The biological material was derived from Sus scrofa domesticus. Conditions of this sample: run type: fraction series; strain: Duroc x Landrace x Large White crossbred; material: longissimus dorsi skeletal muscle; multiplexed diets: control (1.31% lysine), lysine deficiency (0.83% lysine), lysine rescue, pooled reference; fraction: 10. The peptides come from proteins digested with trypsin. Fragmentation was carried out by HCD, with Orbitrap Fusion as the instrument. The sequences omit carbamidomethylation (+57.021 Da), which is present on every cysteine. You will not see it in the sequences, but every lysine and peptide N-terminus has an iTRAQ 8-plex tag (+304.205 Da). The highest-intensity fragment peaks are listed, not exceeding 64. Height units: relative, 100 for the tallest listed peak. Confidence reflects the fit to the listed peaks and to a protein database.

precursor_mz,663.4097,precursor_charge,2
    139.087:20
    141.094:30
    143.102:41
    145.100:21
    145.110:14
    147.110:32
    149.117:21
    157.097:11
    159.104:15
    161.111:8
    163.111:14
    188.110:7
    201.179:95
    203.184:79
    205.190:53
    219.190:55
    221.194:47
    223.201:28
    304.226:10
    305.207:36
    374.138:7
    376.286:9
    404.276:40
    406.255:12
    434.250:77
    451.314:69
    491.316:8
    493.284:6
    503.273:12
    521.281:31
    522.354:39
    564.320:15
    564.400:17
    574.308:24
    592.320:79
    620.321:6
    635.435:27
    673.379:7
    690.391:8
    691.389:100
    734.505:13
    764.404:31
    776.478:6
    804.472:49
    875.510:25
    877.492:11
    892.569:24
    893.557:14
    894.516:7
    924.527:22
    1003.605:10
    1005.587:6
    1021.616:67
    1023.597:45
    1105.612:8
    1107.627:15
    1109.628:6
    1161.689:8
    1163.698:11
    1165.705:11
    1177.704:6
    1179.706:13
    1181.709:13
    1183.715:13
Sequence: ESAVIAK
How sure: 0.98
PTMs: only the fixed ones
Calculated mass: 1324.8176 Da
Mass error: -9.6 ppm
Matched intensity: 37%
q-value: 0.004
Neutral mass: 1324.805 Da
Stretches of unproven order: none
Assigned peaks: 451.314 y1; 522.354 y2; 635.435 y3; 734.505 y4; 892.569 y6; 434.250 b1; 521.281 b2; 592.320 b3; 691.389 b4; 804.472 b5; 875.510 b6; 503.273 b2-H2O; 574.308 b3-H2O; 673.379 b4-H2O; 406.255 a1; 493.284 a2; 564.320 a3; 776.478 a5